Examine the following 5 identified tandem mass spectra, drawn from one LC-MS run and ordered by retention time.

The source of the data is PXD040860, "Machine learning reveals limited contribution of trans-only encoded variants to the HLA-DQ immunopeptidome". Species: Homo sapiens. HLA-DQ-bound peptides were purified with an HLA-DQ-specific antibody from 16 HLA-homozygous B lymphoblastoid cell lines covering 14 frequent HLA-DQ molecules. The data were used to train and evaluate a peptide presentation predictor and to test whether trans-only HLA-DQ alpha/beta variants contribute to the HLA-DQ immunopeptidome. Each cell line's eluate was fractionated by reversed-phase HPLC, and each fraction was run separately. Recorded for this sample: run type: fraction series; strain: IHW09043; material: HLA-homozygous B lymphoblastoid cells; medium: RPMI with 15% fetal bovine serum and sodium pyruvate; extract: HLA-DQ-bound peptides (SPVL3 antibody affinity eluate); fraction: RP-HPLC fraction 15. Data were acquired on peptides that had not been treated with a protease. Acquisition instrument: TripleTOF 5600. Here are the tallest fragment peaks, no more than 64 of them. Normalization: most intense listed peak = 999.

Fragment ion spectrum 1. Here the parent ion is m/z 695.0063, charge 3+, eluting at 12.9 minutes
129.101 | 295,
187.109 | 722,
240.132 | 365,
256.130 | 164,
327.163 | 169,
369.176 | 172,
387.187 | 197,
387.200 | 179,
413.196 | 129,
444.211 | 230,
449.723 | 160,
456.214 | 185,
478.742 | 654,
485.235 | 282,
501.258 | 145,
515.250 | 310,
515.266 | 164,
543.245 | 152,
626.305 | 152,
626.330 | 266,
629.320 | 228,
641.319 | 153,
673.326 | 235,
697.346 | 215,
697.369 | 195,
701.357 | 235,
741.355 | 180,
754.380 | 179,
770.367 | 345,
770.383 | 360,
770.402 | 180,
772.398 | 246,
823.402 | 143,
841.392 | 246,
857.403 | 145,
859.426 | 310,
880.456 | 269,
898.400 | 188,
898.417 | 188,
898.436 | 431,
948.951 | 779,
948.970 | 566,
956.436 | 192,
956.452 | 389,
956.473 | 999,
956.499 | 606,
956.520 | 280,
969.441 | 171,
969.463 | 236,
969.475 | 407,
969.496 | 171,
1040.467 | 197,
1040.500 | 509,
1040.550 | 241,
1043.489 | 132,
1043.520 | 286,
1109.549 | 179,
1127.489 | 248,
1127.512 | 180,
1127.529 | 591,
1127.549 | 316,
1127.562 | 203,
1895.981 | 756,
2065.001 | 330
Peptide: KEEPAAAGSGAASPSAAEKGEPA (prob. 99%)
Mods: none | Monoisotopic mass: 2081.9865 Da | Precursor error: +5.0 ppm | Backbone bonds with an ion: 14 of 22 | From protein: Myristoylated alanine-rich C-kinase substrate (MARCKS, P29966) | Residues: 69-91 | Species: Homo sapiens
Peak annotations:
187.11 y_2
501.26 y_5
701.36 y_7
772.40 y_8
859.43 y_9
956.47 y_10
478.74 y_10++
1043.49 y_11
387.19 b_3
626.31 b_6
697.35 b_7
754.38 b_8
841.39 b_9
898.44 b_10
449.72 b_10++
969.46 b_11
485.24 b_11++
1040.50 b_12
1127.53 b_13
948.95 b_21++
969.44 y_22-NH3++
240.13 b_2-H2O
369.18 b_3-H2O
823.40 b_9-H2O
1109.55 b_13-H2O
256.13 internal ASP
327.16 internal AASP
444.21 internal EKGE
456.21 internal PSAAE

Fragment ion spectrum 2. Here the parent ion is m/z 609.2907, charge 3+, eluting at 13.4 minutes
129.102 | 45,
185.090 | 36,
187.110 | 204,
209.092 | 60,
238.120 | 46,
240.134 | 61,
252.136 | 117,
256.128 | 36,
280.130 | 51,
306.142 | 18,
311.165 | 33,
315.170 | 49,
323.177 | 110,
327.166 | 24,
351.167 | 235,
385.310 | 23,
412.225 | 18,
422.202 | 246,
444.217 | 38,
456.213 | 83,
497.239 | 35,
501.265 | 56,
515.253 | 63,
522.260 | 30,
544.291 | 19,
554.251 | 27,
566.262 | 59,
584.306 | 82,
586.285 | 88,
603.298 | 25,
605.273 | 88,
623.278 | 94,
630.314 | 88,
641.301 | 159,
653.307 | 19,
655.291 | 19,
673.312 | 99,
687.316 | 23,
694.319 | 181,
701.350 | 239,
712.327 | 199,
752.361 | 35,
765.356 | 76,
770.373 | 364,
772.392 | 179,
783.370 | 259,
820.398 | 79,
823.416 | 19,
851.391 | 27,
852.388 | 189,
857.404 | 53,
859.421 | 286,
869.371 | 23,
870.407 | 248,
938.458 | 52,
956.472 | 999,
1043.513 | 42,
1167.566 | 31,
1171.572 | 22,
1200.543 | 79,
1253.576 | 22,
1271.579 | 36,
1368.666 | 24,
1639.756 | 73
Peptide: EPAAAGSGAASPSAAEKGEPA (prob. 99%)
Mods: none | Monoisotopic mass: 1824.8490 Da | Precursor error: +0.7 ppm | Backbone bonds with an ion: 11 of 20 | From protein: Myristoylated alanine-rich C-kinase substrate (MARCKS, P29966) | Residues: 71-91 | Species: Homo sapiens
Peak annotations:
187.11 y_2
501.27 y_5
630.31 y_6
701.35 y_7
772.39 y_8
859.42 y_9
956.47 y_10
1043.51 y_11
522.26 y_11++
497.24 b_6
641.30 b_8
712.33 b_9
783.37 b_10
870.41 b_11
1639.76 b_19
820.40 b_19++
938.46 y_10-H2O
1167.57 y_13-H2O
584.31 y_13-H2O++
1368.67 y_16-H2O
209.09 b_2-H2O
280.13 b_3-H2O
422.20 b_5-H2O
566.26 b_7-H2O
623.28 b_8-H2O
694.32 b_9-H2O
765.36 b_10-H2O
852.39 b_11-H2O
603.30 precursor-H2O+++
185.09 internal SP
238.12 internal ASP-H2O
240.13 internal PAA
256.13 internal ASP
315.17 internal EKG
327.17 internal AASP
412.23 internal KGEP
444.22 internal EKGE
456.21 internal PSAAE

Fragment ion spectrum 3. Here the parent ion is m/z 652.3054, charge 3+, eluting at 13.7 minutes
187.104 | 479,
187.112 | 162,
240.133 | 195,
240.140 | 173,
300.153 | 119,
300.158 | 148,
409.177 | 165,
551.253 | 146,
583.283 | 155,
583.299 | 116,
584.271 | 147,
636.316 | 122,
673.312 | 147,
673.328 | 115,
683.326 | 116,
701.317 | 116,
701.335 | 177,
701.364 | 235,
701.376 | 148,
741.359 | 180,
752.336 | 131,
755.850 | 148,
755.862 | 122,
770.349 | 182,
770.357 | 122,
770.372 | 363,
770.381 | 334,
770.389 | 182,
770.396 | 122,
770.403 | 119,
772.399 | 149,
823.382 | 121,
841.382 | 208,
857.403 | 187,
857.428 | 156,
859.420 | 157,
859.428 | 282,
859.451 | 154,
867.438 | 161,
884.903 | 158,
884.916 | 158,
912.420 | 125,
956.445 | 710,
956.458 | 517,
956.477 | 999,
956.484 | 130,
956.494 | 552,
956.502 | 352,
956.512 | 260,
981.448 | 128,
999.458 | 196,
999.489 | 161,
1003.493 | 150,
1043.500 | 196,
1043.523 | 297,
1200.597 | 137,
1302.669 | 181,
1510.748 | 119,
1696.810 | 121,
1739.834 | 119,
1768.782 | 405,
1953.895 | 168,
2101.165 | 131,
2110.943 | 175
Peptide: EEPAAAGSGAASPSAAEKGEPA (prob. 90%)
Mods: none | Monoisotopic mass: 1953.8916 Da | Precursor error: +1.4 ppm | Backbone bonds with an ion: 9 of 21 | From protein: Myristoylated alanine-rich C-kinase substrate (MARCKS, P29966) | Residues: 70-91 | Species: Homo sapiens
Peak annotations:
187.10 y_2
701.34 y_7
772.40 y_8
859.42 y_9
956.48 y_10
1043.50 y_11
1696.81 y_20
770.35 b_9
841.38 b_10
912.42 b_11
999.46 b_12
1768.78 b_20
884.90 b_20++
683.33 y_7-H2O
584.27 y_13-H2O++
1510.75 y_18-H2O
755.86 y_18-H2O++
409.18 b_4-H2O
551.25 b_6-H2O
752.34 b_9-H2O
823.38 b_10-H2O
981.45 b_12-H2O
240.13 internal PAA

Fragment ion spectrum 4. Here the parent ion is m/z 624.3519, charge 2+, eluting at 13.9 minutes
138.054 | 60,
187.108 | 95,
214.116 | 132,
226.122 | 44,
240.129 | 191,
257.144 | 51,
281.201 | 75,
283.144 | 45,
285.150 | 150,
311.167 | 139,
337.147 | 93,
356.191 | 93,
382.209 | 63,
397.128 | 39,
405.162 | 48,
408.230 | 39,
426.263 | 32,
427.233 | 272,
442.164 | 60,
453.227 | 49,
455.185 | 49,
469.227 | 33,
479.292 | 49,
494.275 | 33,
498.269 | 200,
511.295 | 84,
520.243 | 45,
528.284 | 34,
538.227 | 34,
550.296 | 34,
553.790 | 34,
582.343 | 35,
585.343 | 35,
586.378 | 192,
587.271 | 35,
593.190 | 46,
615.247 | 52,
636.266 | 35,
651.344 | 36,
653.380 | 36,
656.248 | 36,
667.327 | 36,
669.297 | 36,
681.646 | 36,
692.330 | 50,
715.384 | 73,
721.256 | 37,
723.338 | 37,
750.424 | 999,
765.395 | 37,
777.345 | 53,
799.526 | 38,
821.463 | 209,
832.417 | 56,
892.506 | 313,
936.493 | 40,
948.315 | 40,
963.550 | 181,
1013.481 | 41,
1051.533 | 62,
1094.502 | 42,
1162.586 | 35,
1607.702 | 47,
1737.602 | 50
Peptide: AAAAAAAPAAPAAPR (prob. 99%)
Mods: none | Monoisotopic mass: 1246.6782 Da | Precursor error: +8.8 ppm | Backbone bonds with an ion: 8 of 14 | From protein: E3 ubiquitin-protein ligase ZNRF2 (ZNRF2, Q8NHG8) | Residues: 65-79 | Species: Homo sapiens
Peak annotations:
511.30 y_5
582.34 y_6
653.38 y_7
750.42 y_8
821.46 y_9
892.51 y_10
963.55 y_11
214.12 b_3
285.15 b_4
356.19 b_5
427.23 b_6
498.27 b_7
494.28 y_5-NH3
311.17 internal AAAP
408.23 internal PAAPA

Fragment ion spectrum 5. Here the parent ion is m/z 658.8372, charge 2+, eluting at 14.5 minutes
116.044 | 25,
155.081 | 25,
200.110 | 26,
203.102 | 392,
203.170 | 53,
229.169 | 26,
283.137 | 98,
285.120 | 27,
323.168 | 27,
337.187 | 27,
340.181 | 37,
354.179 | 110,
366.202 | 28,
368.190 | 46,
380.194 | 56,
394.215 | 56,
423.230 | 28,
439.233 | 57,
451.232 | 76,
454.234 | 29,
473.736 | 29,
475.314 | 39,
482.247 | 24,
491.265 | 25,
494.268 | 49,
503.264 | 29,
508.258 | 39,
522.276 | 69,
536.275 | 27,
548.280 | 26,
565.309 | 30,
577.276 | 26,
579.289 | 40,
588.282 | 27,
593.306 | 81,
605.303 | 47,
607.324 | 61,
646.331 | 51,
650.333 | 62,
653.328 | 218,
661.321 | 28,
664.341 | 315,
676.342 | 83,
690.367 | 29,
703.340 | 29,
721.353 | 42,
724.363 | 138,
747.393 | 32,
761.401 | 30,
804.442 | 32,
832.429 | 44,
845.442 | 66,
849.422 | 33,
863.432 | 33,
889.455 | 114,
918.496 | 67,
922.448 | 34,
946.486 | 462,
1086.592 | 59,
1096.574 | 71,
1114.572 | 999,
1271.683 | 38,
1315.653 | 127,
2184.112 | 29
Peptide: GPAPAAGAAPAGGPAPS (prob. 98%)
Mods: none | Monoisotopic mass: 1315.6521 Da | Precursor error: +5.9 ppm | Backbone bonds with an ion: 11 of 16 | From protein: Large ribosomal subunit protein P1 (RPLP1, P05386) | Residues: 67-83 | Species: Homo sapiens
Peak annotations:
203.10 y_2
653.33 y_8
724.36 y_9
155.08 b_2
323.17 b_4
394.22 b_5
522.28 b_7
593.31 b_8
664.34 b_9
761.40 b_10
832.43 b_11
889.46 b_12
946.49 b_13
1114.57 b_15
646.33 b_9-H2O
1096.57 b_15-H2O
494.27 a_7
565.31 a_8
804.44 a_11
650.33 precursor-NH3++
283.14 internal PAGG
337.19 internal PAPA
368.19 internal PAAGA
380.19 internal PAGGP
439.23 internal PAAGAA
451.23 internal PAGGPA